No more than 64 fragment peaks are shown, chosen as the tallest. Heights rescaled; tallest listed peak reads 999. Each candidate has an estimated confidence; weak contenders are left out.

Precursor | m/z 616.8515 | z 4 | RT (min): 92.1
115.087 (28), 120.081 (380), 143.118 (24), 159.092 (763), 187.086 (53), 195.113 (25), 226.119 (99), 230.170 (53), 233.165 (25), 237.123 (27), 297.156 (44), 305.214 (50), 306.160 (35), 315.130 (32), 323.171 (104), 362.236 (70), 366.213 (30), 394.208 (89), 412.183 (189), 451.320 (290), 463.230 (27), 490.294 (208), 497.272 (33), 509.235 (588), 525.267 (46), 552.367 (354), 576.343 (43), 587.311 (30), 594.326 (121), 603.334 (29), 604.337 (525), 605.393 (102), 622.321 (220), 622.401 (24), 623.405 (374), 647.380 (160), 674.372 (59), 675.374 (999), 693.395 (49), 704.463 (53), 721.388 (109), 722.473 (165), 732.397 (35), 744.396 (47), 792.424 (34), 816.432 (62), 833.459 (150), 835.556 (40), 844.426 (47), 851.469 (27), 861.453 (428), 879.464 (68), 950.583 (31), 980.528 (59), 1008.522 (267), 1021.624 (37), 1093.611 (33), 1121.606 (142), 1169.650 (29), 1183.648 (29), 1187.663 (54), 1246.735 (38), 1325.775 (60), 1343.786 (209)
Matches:
#1 [+304.2071]-GQNAWFLPPQADIVATK[+304.2071] [confident]
Modified residues: a TMTpro tag on the N-terminus and a TMTpro tag on K17
Share of listed intensity explained: 87%
Bond coverage: 15 of 16
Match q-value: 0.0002
Protein: Amino acid transporter heavy chain SLC3A2 (Slc3a2, Q794F9)
Protein positions: 207-223
Order not fixed by the main ion series: P9-Q10
Fragment assignments:
115.087 28 n/a
120.081 380 F immonium
143.118 24 n/a
159.092 763 W immonium
187.086 53 n/a
195.113 25 int(PP)
226.119 99 int(PQ)
230.170 53 n/a
233.165 25 n/a
237.123 27 n/a
297.156 44 int(PQA)
305.214 50 intact tag
306.160 35 n/a
315.130 32 int(QAD)
323.171 104 int(PPQ)
362.236 70 b1
366.213 30 n/a
394.208 89 int(PPQA)
412.183 189 int(PQAD)
451.320 290 y1
463.230 27 n/a
490.294 208 b2
497.272 33 n/a
509.235 588 int(PPQAD)
525.267 46 int(PQADI)
552.367 354 y2
576.343 43 a3
587.311 30 b3-NH3
594.326 121 n/a
603.334 29 n/a
604.337 525 b3
605.393 102 y3-H2O
622.321 220 int(PPQADI)
622.401 24 n/a
623.405 374 y3
647.380 160 a4
674.372 59 n/a
675.374 999 b4
693.395 49 n/a
704.463 53 y4-H2O
721.388 109 n/a
722.473 165 y4
732.397 35 n/a
744.396 47 n/a
792.424 34 n/a
816.432 62 n/a
833.459 150 a5
835.556 40 y5
844.426 47 b5-NH3
851.469 27 n/a
861.453 428 b5
879.464 68 n/a
950.583 31 y6
980.528 59 a6
1008.522 267 b6
1021.624 37 y7
1093.611 33 a7
1121.606 142 b7
1169.650 29 n/a
1183.648 29 n/a
1187.663 54 n/a
1246.735 38 y9
1325.775 60 y10-H2O
1343.786 209 y10

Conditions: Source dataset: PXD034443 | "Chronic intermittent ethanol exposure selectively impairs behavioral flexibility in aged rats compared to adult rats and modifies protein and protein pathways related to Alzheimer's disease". The sample comes from Rattus norvegicus. Recorded for this sample: material: hippocampus; time: young adult (8 weeks old at start); tmt mix: ethanol gavage and water gavage rats; fraction: 12. Proteins were proteolysed with trypsin. The instrument in this experiment was Q Exactive HF.